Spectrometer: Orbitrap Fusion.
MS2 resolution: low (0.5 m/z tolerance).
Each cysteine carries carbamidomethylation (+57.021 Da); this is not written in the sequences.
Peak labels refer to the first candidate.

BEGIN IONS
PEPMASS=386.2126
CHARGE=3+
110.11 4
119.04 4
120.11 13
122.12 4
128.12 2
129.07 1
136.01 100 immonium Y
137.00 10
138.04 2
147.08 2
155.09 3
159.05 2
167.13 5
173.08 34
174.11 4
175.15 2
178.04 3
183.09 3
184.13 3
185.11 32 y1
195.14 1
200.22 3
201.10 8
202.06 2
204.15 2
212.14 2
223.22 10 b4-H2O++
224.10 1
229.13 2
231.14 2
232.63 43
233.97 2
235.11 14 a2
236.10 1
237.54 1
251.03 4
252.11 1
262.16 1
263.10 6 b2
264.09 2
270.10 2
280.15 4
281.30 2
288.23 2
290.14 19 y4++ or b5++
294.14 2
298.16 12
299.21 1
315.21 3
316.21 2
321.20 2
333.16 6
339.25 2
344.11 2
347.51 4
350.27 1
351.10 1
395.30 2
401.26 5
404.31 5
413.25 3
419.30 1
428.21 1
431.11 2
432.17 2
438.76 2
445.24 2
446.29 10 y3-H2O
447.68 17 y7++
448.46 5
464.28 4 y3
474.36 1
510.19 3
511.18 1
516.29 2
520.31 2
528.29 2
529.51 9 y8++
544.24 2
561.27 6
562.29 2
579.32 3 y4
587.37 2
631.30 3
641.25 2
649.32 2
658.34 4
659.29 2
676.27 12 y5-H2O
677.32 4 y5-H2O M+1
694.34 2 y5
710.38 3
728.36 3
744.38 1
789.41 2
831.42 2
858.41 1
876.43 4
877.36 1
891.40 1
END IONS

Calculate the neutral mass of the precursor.
1155.616 Da, calculated as (m/z − 1.00728) × 3.

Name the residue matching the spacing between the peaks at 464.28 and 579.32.
The spacing of 115.04 matches aspartate (D), whose residue mass is 115.03.

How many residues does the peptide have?
Its length is 9 residues.

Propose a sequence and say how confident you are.
- VYSLDDIR[Label:13C(6)15N(4)]R[Label:13C(6)15N(4)] (prob. 0.99)

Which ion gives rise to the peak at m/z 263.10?
The ion b2 gives the peak at m/z 263.10; it corresponds to the first 2 residues (VY), charge 1+.